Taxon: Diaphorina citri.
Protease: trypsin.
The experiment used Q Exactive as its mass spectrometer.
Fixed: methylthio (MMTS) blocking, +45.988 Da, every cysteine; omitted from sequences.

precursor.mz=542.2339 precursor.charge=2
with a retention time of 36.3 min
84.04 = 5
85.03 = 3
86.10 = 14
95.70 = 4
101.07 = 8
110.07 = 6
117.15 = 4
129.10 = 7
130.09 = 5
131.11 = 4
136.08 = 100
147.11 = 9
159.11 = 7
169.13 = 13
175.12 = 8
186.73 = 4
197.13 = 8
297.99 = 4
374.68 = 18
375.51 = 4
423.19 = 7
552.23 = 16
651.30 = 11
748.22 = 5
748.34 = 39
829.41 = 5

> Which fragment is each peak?
y1 = 175.12, y3 = 423.19, y4 = 552.23, y5 = 651.30, y6 = 748.34, y6(2+) = 374.68, internal PV-CO = 169.13, internal PV = 197.13, Imm-E-H2O = 84.04, Imm-Y = 136.08

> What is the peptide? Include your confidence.
GDYPVECVR
Reliability: 0.99
Lower-ranked matches: none close